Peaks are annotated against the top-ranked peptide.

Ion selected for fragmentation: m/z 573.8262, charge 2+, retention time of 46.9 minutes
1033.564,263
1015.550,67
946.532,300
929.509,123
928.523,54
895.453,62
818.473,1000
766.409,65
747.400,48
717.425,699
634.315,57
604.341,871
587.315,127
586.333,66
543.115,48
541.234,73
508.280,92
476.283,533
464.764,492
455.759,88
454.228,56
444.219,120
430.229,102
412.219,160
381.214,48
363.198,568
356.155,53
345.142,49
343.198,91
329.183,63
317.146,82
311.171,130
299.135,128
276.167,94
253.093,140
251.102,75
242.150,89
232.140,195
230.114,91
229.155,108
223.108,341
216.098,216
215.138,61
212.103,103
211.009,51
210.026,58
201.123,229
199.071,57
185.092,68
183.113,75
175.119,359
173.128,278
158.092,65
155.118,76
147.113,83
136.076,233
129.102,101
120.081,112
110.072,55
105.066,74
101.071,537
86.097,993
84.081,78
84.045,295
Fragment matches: y1 +R at 175.119, y2 +T at 276.167, y3 +S at 363.198, y4 +I at 476.283, y5 +Q at 604.341, y6 +L at 717.425, y7 +T at 818.473, y8 +Q at 946.532, y9 +S at 1033.564, b2 +LS at 201.123, b3 +Q at 329.183, b4 +T at 430.229, y1-NH3 at 158.092, y5-H2O at 586.333, y5-NH3 at 587.315, y8-H2O at 928.523, y8-NH3 at 929.509, y8-H2O++ at 464.764, y9-H2O at 1015.550, y9-H2O++ at 508.280, b2-H2O at 183.113, b3-H2O at 311.171, b4-H2O at 412.219, a2 at 173.128, int. QT-H2O at 212.103, int. TL at 215.138, int. SQ at 216.098, int. QT at 230.114, int. LQ at 242.150, int. SQT-H2O at 299.135, int. SQT at 317.146, int. QTL at 343.198, imm Q-NH3 at 84.045, imm L/I at 86.097, imm Q at 101.071
Peptide: LSQTLQISTR
Conf.: almost certain, 99%
Modified residues: none | Formula: C48H87N15O17 | Theoretical neutral mass: 1145.6404 Da | Share of listed intensity explained: 78% | Bond coverage: 9 of 9 | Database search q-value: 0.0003

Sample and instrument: The sample was sourced from Segatella baroniae B14. Conditions of this sample: strain: B14; material: cells; medium: M2-B. Peptides were produced with trypsin as the protease. Mass spectrometer Q Exactive HF, fragmentation HCD.